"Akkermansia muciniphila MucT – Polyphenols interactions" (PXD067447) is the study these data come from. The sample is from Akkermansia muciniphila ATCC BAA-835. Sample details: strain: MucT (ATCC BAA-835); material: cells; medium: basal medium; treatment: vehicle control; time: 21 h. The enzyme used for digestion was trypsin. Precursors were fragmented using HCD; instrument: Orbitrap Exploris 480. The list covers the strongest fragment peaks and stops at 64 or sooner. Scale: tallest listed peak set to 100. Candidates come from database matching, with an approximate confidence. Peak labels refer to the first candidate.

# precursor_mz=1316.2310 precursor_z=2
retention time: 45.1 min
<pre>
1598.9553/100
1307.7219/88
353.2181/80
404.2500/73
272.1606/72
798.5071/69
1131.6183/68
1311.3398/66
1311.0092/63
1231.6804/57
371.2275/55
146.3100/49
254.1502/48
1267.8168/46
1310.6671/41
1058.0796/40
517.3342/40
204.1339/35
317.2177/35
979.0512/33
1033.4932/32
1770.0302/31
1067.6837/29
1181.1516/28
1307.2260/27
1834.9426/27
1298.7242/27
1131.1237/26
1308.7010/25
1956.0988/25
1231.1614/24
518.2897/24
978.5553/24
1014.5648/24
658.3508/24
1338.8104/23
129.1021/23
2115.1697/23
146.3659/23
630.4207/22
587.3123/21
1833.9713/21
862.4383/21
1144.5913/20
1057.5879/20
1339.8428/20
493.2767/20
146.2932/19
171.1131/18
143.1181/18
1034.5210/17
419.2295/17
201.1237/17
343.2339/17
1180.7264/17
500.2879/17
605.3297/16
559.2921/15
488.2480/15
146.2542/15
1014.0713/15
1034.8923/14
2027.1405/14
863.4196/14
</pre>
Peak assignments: y2 +GK (204.1339); y3 +I (317.2177); y4 +S (404.2500); y5 +L (517.3342); y6 +L (630.4207); y8 +PA (798.5071); y10 +RI (1067.6837); y12 +SI (1267.8168); y15 +PYA (1598.9553); y17 +GN (1770.0302); y19 +GE (1956.0988); y19(2+) (978.5553); y20 +A (2027.1405); y20(2+) (1014.0713); y21(2+) +S (1057.5879); y22(2+) +F (1131.1237); y24(2+) +TV (1231.1614); b2 +AV (171.1131); b3 +T (272.1606); b4 +V (371.2275); b5 +F (518.2897); b6 +S (605.3297); b9 +AGE (862.4383); b11 +GN (1033.4932); b18 (1833.9713); b21(2+) +PAL (1058.0796); y1-H2O (129.1021); b3-H2O (254.1502); b4-H2O (353.2181); b5-H2O (500.2879); b6-H2O (587.3123); b7-H2O (658.3508); a2 (143.1181); a4 (343.2339); precursor-H2O(2+) (1307.2260); precursor-NH3(2+) (1307.7219); internal-VT (201.1237); y19(2+)+i (979.0512); y20(2+)+i (1014.5648); y22(2+)+i (1131.6183)
Rank 1: AVTVFSAGEGNPYASIRIPALLSIGK [99%]
Mods: none | Molecular formula: C120H195N31O35 | Calculated monoisotopic mass: 2630.4432 Da | Mass error: +1.6 ppm | Explained intensity: 69% | Cleavages seen: 16 of 25 | Protein: exo-alpha-sialidase (Amuc_0625, B2UPI5) | Position in protein: 50-75 | Residues the ladder does not order: A1-V2, G8-E9, G10-N11, P12-A14, S15-I16, R17-I18, P19-A20, G25-K26